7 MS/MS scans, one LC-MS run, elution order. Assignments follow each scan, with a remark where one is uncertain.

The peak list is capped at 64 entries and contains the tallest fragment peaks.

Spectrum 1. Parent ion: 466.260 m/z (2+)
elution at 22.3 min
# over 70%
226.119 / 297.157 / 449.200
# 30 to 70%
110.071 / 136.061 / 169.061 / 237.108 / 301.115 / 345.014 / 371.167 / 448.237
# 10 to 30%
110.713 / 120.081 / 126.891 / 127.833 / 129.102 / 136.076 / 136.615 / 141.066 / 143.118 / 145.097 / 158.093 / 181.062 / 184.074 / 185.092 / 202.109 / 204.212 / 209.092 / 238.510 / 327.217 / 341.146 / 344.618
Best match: unassigned

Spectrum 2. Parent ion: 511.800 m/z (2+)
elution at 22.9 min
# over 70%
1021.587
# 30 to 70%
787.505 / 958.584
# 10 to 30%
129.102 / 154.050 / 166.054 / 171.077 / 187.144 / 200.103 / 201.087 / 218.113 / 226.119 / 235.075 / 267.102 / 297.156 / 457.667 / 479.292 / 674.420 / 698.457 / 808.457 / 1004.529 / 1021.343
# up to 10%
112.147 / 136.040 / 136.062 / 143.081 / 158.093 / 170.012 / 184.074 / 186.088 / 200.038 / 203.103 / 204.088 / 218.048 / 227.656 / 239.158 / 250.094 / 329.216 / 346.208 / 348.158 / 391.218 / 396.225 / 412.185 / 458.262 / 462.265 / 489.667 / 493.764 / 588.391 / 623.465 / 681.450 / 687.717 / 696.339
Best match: no confident match

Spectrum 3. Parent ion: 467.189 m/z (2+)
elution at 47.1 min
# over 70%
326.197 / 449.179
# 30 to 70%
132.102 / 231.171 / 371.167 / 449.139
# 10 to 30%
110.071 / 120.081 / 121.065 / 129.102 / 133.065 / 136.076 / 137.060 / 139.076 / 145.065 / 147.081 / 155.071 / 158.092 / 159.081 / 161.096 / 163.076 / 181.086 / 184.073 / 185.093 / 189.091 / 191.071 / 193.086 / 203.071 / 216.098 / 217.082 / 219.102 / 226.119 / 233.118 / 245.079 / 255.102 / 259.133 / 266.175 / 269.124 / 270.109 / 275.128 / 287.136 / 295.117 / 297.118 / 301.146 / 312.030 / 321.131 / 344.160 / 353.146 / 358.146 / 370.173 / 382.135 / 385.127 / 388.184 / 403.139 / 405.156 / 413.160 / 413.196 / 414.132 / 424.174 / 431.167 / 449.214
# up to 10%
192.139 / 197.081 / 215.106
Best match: unknown

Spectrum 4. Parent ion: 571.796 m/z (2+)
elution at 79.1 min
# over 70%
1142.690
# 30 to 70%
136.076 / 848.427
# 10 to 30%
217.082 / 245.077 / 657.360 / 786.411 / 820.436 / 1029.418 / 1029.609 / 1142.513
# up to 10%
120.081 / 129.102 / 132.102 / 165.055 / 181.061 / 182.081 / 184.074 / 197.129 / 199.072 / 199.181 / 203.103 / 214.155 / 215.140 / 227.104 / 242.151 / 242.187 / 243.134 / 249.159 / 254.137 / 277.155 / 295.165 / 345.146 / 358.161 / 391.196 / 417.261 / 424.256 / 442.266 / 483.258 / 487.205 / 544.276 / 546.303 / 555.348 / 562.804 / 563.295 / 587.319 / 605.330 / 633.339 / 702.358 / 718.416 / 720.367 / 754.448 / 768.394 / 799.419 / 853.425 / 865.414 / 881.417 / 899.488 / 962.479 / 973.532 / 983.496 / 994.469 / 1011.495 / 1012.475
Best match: RLFESSQYL
Certainty: high
Chemical formula: C52H79N13O16 | Monoisotopic mass: 1141.5768 Da | Organism: Homo sapiens
Matched peaks: 120.081 [Imm-F], 132.102 [y1], 136.076 [Imm-Y], 277.155 [y2-18], 295.165 [y2], 417.261 [b3], 546.303 [b4], 633.339 [b5], 702.358 [b6-18], 720.367 [b6], 820.436 [a7], 848.427 [b7], 983.496 [a8], 994.469 [b8-17], 1011.495 [b8]
Probable co-eluting peptide: DELEIKAYY (2+), giving 182.081 [y1], 245.077 [b2], 345.146 [y2], 358.161 [b3], 487.205 [b4], 544.276 [y4], 657.360 [y5], 799.419 [b7], 899.488 [y7], 962.479 [b8]

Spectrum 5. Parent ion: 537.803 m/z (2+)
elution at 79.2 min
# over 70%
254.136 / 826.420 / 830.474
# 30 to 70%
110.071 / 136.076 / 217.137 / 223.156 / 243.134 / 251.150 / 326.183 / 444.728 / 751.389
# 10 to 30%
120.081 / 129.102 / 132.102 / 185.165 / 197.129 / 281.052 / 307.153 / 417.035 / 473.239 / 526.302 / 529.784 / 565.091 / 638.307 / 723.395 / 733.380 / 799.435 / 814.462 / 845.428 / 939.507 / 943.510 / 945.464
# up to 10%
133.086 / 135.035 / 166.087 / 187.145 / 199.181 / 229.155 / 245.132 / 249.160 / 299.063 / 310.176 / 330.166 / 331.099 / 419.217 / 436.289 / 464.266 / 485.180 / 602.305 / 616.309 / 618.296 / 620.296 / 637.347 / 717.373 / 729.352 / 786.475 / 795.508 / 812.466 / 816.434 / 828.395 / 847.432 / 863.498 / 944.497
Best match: MLNSRVIEI
Certainty: low
Matched peaks: 132.102 [y1], 217.137 [a2], 243.134 [y2-18], 245.132 [b2], 602.305 [b5], 812.466 [y7-18], 814.462 [b7], 830.474 [y7], 943.510 [b8]
Probable co-eluting peptide: HLWNSIHGL (2+), giving 251.150 [b2], 326.183 [y3], 526.302 [y5], 638.307 [b5], 751.389 [b6], 826.420 [y7], 939.507 [y8]

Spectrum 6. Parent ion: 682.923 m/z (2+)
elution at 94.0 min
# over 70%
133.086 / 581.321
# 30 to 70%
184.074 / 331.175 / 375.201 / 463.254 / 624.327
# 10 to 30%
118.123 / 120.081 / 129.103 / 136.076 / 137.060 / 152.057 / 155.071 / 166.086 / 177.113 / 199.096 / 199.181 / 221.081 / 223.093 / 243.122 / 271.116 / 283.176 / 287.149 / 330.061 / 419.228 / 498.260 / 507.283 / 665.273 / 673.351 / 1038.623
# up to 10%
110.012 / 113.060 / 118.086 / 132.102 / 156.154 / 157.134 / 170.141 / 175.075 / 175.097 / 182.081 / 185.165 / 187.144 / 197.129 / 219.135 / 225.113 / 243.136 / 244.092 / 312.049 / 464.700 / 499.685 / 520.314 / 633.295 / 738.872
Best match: no peptide assigned

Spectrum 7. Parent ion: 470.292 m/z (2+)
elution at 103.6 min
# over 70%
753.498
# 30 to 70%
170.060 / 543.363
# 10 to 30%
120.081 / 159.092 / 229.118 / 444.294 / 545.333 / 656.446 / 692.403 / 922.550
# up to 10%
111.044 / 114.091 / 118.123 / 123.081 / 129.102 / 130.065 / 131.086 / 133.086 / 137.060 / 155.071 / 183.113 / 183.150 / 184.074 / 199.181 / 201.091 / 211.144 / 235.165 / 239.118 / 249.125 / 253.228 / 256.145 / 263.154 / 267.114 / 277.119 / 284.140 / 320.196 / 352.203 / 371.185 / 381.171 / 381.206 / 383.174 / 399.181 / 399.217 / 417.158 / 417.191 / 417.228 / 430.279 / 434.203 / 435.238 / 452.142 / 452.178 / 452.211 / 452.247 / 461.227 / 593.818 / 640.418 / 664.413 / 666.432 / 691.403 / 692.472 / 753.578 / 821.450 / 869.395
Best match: WPIVGVRL
Certainty: high
Chemical formula: C46H74N12O9 | Monoisotopic mass: 938.5702 Da | Organism: Homo sapiens
Matched peaks: 114.091 [y1-18], 159.092 [Imm-W], 256.145 [a2], 284.140 [b2], 444.294 [y4], 543.363 [y5], 656.446 [y6], 753.498 [y7]

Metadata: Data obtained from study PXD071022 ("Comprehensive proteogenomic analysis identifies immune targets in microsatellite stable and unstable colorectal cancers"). The sample under study is from Homo sapiens. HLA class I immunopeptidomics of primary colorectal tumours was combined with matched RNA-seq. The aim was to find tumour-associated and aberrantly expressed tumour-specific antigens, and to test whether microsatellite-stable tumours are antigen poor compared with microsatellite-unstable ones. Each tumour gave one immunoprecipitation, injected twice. Enzyme field: none; sample not digested. Mass spectrometer used: Orbitrap Ascend.